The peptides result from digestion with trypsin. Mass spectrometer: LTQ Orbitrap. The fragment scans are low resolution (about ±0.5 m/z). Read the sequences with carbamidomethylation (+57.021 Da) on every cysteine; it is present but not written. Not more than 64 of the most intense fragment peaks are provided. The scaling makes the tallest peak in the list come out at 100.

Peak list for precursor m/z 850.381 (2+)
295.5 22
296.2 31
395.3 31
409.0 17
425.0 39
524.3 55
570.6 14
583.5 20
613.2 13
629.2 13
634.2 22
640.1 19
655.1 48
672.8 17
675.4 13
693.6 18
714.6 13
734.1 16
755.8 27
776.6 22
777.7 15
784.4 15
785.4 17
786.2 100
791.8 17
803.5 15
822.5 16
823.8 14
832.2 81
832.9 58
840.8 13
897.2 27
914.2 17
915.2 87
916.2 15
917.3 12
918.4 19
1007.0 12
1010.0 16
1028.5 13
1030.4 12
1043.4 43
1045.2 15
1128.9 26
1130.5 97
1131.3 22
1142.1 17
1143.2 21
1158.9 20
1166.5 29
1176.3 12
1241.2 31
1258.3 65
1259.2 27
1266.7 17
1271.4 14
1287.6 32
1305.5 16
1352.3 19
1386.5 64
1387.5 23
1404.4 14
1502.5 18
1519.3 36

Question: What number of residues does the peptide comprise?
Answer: 15 residues in total.

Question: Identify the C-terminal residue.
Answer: R = arginine.

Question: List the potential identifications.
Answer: GAGQQQSQEMMEVDR[+6.0201] (99%)

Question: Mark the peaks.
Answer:
- 296.2: y_2
- 395.3: y_3
- 425.0: b_5-NH3
- 524.3: y_4
- 640.1: b_7-NH3
- 655.1: y_5
- 785.4: b_8
- 786.2: y_6
- 897.2: b_9-NH3 or y_7-H2O
- 914.2: b_9
- 915.2: y_7
- 916.2: y_7 iso1
- 1043.4: y_8
- 1045.2: b_10
- 1130.5: y_9
- 1131.3: y_9 iso1
- 1176.3: b_11
- 1258.3: y_10
- 1259.2: y_10 iso1
- 1305.5: b_12
- 1386.5: y_11
- 1404.4: b_13
- 1502.5: b_14-NH3
- 1519.3: b_14

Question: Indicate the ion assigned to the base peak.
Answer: The ion y_6 accounts for m/z 786.2: the last 6 residues (MMEVDR), charge 1+.

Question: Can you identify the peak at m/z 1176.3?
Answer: The peak at m/z 1176.3 is b_11: the first 11 residues (GAGQQQSQEMM), charge 1+.